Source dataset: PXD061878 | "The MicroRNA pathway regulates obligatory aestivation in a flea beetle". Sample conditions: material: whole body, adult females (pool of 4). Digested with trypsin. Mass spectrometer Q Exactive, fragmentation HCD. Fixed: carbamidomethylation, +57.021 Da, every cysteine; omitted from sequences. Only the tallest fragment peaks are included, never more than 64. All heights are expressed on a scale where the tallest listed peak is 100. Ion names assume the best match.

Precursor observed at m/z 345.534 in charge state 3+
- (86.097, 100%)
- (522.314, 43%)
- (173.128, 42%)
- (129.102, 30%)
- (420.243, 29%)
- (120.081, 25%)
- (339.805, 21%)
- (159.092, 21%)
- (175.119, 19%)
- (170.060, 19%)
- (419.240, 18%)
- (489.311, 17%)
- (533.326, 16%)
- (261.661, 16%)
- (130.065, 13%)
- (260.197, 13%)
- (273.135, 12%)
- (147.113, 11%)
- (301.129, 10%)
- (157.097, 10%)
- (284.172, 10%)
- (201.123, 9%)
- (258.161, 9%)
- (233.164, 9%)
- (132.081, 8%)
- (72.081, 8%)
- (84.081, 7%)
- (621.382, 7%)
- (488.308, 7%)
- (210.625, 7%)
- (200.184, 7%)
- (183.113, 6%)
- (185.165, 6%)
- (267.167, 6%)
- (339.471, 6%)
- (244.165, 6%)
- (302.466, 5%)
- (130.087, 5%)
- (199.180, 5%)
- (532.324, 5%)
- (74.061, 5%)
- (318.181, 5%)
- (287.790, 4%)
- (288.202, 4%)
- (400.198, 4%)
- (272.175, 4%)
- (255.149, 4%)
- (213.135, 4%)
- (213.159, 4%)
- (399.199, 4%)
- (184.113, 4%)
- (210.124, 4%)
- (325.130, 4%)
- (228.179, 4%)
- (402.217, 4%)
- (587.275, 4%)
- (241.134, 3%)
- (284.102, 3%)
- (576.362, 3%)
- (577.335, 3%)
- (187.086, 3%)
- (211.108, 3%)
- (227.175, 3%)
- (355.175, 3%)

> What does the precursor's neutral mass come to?
With 1.00728 as the proton mass, (m/z − 1.00728) × 3 = 1033.580 Da.

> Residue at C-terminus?
R (arginine).

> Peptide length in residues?
It has 8 residues.

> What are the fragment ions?
175.12 → y1 +R
288.20 → y2 +I
213.14 → y3²⁺ +H
522.31 → y4 +P
261.66 → y4²⁺
621.38 → y5 +V
210.12 → b2-H2O
211.11 → b2-NH3
400.20 → int. NWV
72.08 → imm. V
86.10 → imm. L/I
159.09 → imm. W

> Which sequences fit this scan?
1. LNWVPHIR	0.99

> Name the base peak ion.
The peak at m/z 86.097 is imm. L/I: the immonium ion of leucine or isoleucine.

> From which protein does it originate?
Gamma-interferon-inducible lysosomal thiol reductase (PSYICH_LOCUS9302, A0A9P0GB27), residues 160 to 167.